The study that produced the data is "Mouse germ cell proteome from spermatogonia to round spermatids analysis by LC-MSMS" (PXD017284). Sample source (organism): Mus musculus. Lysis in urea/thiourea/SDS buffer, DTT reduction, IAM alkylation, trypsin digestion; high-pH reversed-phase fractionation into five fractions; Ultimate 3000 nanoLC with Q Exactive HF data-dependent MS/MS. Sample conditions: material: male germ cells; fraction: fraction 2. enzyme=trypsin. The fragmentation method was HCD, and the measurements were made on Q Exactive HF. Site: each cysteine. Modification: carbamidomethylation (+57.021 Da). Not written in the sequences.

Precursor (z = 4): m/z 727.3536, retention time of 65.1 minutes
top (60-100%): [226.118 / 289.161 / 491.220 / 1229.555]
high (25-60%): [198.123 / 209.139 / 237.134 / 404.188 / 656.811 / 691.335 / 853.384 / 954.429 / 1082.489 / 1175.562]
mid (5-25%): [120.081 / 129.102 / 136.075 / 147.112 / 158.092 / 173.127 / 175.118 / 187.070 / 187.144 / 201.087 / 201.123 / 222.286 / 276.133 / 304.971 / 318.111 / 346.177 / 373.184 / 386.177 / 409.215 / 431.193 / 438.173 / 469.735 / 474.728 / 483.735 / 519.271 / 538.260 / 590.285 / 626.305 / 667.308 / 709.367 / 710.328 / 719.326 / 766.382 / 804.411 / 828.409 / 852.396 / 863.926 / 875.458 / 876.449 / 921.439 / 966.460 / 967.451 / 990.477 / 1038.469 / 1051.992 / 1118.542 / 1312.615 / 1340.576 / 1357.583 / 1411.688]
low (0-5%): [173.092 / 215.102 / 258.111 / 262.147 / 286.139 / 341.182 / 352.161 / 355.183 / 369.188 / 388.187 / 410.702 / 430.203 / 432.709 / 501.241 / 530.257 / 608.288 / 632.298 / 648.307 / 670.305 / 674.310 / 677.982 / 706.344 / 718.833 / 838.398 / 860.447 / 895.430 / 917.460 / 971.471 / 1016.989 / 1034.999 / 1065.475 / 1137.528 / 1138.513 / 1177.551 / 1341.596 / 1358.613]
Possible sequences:
- HVDKGTAEGAVDAMLVHGQDAITVSN[+0.9840]GGR: 99%
Modifications: deamidation on N26
Intensity explained: 55%
From protein: ER membrane protein complex subunit 1 (Emc1, Q8C7X2)
Residues: 78-106
Measured neutral mass: 2905.385 Da
Order taken from the database: H1-V2, K4-A7, M14-L15
Interpreted peaks:
mz,ion
175.118,y1
289.161,y3
404.188,y4
491.220,y5
590.285,y6
691.335,y7
346.177,y7 2+
804.411,y8
875.458,y9
990.477,y10
1118.542,y11
1175.562,y12
1312.615,y13
656.811,y13 2+
1411.688,y14
706.344,y14 2+
828.409,y16 2+
863.926,y17 2+
921.439,y18 2+
1034.999,y21 2+
237.134,b2
352.161,b3
709.367,b7
355.183,b7 2+
838.398,b8
895.430,b9
966.460,b10
483.735,b10 2+
626.305,b13 2+
677.982,b20 3+
1051.992,b21 2+
158.092,y1-NH3
386.177,y4-H2O
674.310,y7-NH3
648.307,y13-NH3 2+
519.271,b5-H2O
410.702,b8-H2O 2+
474.728,b10-H2O 2+
209.139,a2
173.092,internal-TA
173.127,internal-TV-CO
187.070,internal-EG
201.087,internal-AE
201.123,internal-TV
215.102,internal-VD
286.139,internal-AVD
318.111,internal-DAM
431.193,internal-DAML
438.173,internal-HGQD